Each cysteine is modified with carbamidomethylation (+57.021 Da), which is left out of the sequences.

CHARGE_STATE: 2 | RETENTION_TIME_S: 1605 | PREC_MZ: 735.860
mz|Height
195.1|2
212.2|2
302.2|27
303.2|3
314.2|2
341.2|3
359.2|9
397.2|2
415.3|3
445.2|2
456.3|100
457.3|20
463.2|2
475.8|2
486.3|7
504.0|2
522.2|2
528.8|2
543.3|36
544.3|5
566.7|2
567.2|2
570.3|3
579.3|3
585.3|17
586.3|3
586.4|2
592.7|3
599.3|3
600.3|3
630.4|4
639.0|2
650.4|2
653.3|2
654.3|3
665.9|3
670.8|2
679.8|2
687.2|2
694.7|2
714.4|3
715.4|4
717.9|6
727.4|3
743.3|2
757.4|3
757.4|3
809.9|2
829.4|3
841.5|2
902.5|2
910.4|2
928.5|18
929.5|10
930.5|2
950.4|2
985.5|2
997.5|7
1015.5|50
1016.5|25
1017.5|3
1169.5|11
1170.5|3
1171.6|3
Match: KVEEVEDVSPGPW
ID confidence: 99%
Elemental formula: C66H99N15O23; Theoretical neutral mass: 1469.7038 Da; Matched intensity: 77%; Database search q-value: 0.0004; Protein's organism: Homo sapiens; Order not fixed by the main ion series: K1-E4, P12-W13
Peak labels:
302.2 y_2
341.2 y_3-H2O
359.2 y_3
456.3 y_4
457.3 y_4 M+1
486.3 b_4
543.3 y_5
544.3 y_5 M+1
585.3 b_5
586.3 b_5 M+1
714.4 b_6
757.4 y_7
829.4 b_7
910.4 b_8-H2O
928.5 b_8
929.5 b_8 M+1
985.5 y_9
997.5 b_9-H2O
1015.5 b_9
1016.5 b_9 M+1
1169.5 b_11
1170.5 b_11 M+1

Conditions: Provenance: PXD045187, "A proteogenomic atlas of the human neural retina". Species: Homo sapiens. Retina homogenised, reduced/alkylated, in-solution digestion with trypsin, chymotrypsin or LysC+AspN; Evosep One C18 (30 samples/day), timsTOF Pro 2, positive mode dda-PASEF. Experimental condition: material: neural retina; clinical group: healthy (no visual impairment). Digested with chymotrypsin. Spectra were acquired on timsTOF Pro 2. The fragment scans are low resolution (about ±0.5 m/z).